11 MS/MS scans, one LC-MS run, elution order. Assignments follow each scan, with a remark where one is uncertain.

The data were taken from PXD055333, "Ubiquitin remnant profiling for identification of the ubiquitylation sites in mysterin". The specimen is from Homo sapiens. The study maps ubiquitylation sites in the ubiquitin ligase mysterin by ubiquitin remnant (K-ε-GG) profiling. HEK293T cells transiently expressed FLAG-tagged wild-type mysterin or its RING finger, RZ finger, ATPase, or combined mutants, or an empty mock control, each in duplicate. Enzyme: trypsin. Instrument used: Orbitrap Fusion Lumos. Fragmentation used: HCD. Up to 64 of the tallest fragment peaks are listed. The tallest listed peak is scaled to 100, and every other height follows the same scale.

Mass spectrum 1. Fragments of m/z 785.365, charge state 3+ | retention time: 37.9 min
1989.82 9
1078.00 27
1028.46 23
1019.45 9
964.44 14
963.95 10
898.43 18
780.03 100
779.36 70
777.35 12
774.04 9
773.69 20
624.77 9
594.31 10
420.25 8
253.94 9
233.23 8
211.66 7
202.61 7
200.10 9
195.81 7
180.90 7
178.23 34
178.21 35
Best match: QAVEMK[GG]NDKSEEEQSSSSVK
Match confidence: 85%
Elemental formula: C93H156N28O41S | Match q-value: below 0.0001
Fragment annotation: y(4)+ (420.25) | y(6)+ (594.31) | y(14)++ (777.35) | y(15)++ (898.43) | y(16)++ (963.95) | y(17)++ (1028.46) | y(18)++ (1078.00) | b(2)+ (200.10) | y(17)-H2O++ (1019.45) | p-H2O+++ (779.36) | y(16)++ isotope (964.44)

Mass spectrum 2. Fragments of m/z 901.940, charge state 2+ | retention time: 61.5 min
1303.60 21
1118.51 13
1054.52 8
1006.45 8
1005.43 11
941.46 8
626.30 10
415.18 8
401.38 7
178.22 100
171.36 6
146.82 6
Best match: VSAK[GG]NALESYAFNM[Oxidation]K
Match confidence: 90%
Elemental formula: C78H123N21O26S | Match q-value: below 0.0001
Fragment annotation: y(5)+ (626.30) | y(8)+ (1005.43) | y(9)+ (1118.51) | y(11)+ (1303.60) | y(9)-CH4SO+ (1054.52)

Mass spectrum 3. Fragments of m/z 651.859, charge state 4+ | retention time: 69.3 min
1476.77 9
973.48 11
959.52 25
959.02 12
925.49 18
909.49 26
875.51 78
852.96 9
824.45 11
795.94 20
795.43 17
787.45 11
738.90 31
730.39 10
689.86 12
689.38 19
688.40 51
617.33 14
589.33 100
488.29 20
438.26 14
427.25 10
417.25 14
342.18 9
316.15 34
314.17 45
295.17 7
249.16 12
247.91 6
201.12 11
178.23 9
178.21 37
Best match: YIK[GG]DKYPNLQVIGGNVVTAAQAK
Match confidence: 50%
Alternative assignments: YIKDK[GG]YPNLQVIGGNVVTAAQAK (confidence 40%)
Fragment annotation for the first candidate: y(4)+ (417.25) | y(5)+ (488.29) | y(6)+ (589.33) | y(6)++ (295.17) | y(7)+ (688.40) | b(6)+ (925.49) | b(11)+ (1476.77) | b(11)++ (738.90) | b(12)++ (795.43) | b(15)++ (909.49) | b(16)++ (959.02) | y(2)-NH3+ (201.12) | b(11)-NH3++ (730.39) | a(2)+ (249.16) | IGGN internal (342.18) | b(12)++ isotope (795.94) | b(16)++ isotope (959.52)

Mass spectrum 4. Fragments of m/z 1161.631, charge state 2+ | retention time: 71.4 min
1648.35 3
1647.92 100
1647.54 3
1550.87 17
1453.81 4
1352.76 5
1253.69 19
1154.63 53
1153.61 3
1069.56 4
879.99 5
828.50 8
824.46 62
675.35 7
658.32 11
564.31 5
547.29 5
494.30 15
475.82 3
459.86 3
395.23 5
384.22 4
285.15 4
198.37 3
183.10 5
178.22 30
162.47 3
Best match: VGINYQPPTVVPGGDLAK[GG]VQR
Match confidence: 90%
Elemental formula: C103H168N30O31 | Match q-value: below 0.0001
Fragment annotation: y(6)+ (828.50) | y(10)+ (1154.63) | y(11)+ (1253.69) | y(12)+ (1352.76) | y(13)+ (1453.81) | y(14)+ (1550.87) | y(15)+ (1647.92) | y(15)++ (824.46) | b(4)+ (384.22) | b(5)+ (547.29) | b(6)+ (675.35) | b(10)+ (1069.56) | b(6)-NH3+ (658.32) | GIN internal (285.15) | PPTVV internal (494.30)

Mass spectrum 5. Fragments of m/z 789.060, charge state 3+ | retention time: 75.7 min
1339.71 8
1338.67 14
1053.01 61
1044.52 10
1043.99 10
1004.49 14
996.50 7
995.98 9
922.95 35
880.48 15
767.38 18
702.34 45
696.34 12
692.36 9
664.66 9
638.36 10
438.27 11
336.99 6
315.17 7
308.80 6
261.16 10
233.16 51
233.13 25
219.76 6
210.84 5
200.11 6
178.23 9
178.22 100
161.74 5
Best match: FIPYTEEFSEK[GG]LEAEYKK
Match confidence: 90%
Elemental formula: C110H161N23O35 | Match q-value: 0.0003
Fragment annotation: y(3)+ (438.27) | y(5)+ (638.36) | y(6)+ (767.38) | y(7)+ (880.48) | y(10)+ (1338.67) | y(14)++ (922.95) | y(15)++ (1004.49) | y(16)++ (1053.01) | y(16)+++ (702.34) | b(2)+ (261.16) | y(15)-NH3++ (995.98) | y(16)-H2O++ (1043.99) | a(2)+ (233.16)

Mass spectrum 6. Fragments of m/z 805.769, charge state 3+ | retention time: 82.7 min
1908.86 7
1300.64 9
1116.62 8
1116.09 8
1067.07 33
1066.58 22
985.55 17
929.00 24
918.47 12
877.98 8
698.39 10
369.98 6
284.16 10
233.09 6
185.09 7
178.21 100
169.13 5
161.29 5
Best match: SPVYLTVLK[GG]HGDGTTLDIMLK
Match confidence: 55%
Fragment annotation: y(12)+ (1300.64) | y(15)++ (877.98) | y(18)++ (1066.58) | y(19)++ (1116.09) | b(2)+ (185.09) | b(3)+ (284.16) | y(18)++ isotope (1067.07)

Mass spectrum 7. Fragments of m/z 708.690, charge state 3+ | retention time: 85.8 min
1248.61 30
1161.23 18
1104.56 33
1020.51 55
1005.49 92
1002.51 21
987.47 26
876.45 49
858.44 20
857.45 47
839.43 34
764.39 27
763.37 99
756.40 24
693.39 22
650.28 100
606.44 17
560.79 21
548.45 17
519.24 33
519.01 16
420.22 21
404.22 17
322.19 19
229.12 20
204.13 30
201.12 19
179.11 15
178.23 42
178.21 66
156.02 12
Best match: EK[GG]VGEVTYVELLMDAEGK
Match confidence: 99%
Elemental formula: C92H150N22O33S | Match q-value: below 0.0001
Fragment annotation: y(2)+ (204.13) | y(4)+ (404.22) | y(5)+ (519.24) | y(6)+ (650.28) | y(7)+ (763.37) | y(8)+ (876.45) | y(9)+ (1005.49) | y(10)+ (1104.56) | b(6)+ (756.40) | b(7)+ (857.45) | b(8)+ (1020.51) | b(10)+ (1248.61) | y(8)-H2O+ (858.44) | y(9)-H2O+ (987.47) | b(7)-H2O+ (839.43) | b(7)-H2O++ (420.22) | EV internal (229.12)

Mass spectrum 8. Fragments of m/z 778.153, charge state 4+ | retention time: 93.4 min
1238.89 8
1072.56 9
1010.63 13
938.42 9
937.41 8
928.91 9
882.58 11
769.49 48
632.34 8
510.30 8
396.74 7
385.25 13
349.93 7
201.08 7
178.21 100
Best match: M[Oxidation]LQDDDDTVHLPFEGGSLLQIPVK[GG]ALK
Match confidence: 55%
Fragment annotation: y(6)+ (769.49) | y(6)++ (385.25) | y(7)+ (882.58) | y(8)+ (1010.63) | b(17)++ (937.41) | PVK[GG]A internal (510.30)

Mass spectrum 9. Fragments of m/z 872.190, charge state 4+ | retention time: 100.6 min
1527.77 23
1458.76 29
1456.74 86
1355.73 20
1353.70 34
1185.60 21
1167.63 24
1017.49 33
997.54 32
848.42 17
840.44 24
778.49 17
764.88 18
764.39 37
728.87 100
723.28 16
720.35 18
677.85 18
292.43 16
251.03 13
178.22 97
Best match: KLEWPLTEVAEGVFETEAPGGYK[GG]FYLQNR
Match confidence: 90%
Elemental formula: C161H237N39O48 | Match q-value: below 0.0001
Fragment annotation: y(6)+ (840.44) | y(11)+ (1456.74) | y(11)++ (728.87) | y(12)+ (1527.77) | y(12)++ (764.39) | y(16)++ (1017.49) | b(8)+ (997.54) | b(10)+ (1167.63) | b(12)+ (1353.70) | y(11)-NH3++ (720.35)

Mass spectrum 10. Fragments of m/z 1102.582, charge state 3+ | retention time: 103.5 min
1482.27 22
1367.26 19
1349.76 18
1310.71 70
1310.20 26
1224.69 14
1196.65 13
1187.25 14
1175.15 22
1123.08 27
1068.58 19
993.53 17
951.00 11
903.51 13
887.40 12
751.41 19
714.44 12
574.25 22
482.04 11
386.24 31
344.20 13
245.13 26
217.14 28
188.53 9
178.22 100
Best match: MLVDDIGDVTITNDGATILK[GG]LLEVEHPAAK
Match confidence: 60%
Fragment annotation: y(4)+ (386.24) | y(7)+ (751.41) | y(9)+ (993.53) | y(24)++ (1310.20) | b(2)+ (245.13) | b(3)+ (344.20) | b(5)+ (574.25) | a(2)+ (217.14) | y(24)++ isotope (1310.71)

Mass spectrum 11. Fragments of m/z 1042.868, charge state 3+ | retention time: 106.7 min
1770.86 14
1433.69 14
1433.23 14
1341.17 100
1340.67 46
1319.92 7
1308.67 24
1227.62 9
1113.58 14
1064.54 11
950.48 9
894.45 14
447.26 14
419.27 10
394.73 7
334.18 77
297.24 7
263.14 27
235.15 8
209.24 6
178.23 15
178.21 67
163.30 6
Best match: VYALPEDLVEVKPK[GG]MVM[Oxidation]TVFAC[Carbamidomethyl]LMGR
Match confidence: 35%
Alternative assignments: VYALPEDLVEVKPK[GG]M[Oxidation]VMTVFAC[Carbamidomethyl]LMGR (confidence 15%); VYALPEDLVEVKPK[GG]MVMTVFAC[Carbamidomethyl]LM[Oxidation]GR (confidence 5%)
Fragment annotation for the first candidate: y(14)+ (1770.86) | y(18)++ (1113.58) | y(20)++ (1227.62) | y(22)++ (1340.67) | b(2)+ (263.14) | b(3)+ (334.18) | b(4)+ (447.26) | y(22)-CH4SO++ (1308.67) | a(2)+ (235.15) | a(4)+ (419.27) | y(22)++ isotope (1341.17)